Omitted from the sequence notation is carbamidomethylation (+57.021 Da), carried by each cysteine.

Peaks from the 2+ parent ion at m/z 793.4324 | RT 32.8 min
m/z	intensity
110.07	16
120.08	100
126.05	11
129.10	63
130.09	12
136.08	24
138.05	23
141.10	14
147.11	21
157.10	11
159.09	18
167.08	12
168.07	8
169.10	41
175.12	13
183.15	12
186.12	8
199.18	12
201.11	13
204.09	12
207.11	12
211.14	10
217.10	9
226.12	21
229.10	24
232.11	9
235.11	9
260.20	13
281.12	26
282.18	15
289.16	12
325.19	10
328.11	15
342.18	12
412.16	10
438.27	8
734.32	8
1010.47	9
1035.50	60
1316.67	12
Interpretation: GVLPALPQVVCNYR (confidence 70%)
Neutral mass: 1584.850 Da
Explained peaks:
110.07	16	?
120.08	100	?
126.05	11	?
129.10	63	a2
130.09	12	?
136.08	24	imm. Y
138.05	23	?
141.10	14	?
147.11	21	?
157.10	11	b2
159.09	18	?
167.08	12	?
168.07	8	?
169.10	41	?
175.12	13	y1
183.15	12	?
186.12	8	?
199.18	12	?
201.11	13	?
204.09	12	?
207.11	12	?
211.14	10	?
217.10	9	?
226.12	21	?
229.10	24	?
232.11	9	?
235.11	9	?
260.20	13	?
281.12	26	?
282.18	15	internal-LPA
289.16	12	?
325.19	10	internal-PQV
328.11	15	?
342.18	12	?
412.16	10	?
438.27	8	b5
734.32	8	?
1010.47	9	?
1035.50	60	y8
1316.67	12	y11

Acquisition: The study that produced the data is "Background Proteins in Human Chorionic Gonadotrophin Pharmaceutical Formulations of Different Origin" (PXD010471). Sample: Homo sapiens. Proteolysis was carried out with trypsin. MS2 spectra: HCD, acquired on Q Exactive.